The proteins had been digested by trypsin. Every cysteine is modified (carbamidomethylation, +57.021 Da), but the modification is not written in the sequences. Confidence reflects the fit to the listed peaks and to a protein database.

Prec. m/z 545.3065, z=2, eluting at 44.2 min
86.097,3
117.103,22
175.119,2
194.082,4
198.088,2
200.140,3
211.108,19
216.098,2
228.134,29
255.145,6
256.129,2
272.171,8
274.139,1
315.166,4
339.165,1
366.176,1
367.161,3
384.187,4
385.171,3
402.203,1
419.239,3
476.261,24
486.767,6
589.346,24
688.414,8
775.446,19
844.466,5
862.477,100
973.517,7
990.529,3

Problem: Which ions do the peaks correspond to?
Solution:
175.119 → y1
272.171 → y2
419.239 → y3
476.261 → y4
589.346 → y5
688.414 → y6
775.446 → y7
862.477 → y8
990.529 → y9
228.134 → b2
315.166 → b3
255.145 → y2-NH3
844.466 → y8-H2O
973.517 → y9-NH3
486.767 → y9-H2O(2+)
211.108 → b2-NH3
384.187 → b4-H2O
385.171 → b4-NH3
200.140 → a2
198.088 → internal QS-H2O
216.098 → internal QS
256.129 → internal SSV-H2O
274.139 → internal SSV
86.097 → L/I immonium

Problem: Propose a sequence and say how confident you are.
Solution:
1) VQSSVLGFPR	high, 99%

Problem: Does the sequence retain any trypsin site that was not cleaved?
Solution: No missed cleavages.

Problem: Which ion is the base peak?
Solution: The peak at m/z 862.477 is the ion y8, which here means the last 8 residues (SSVLGFPR), charge 1+.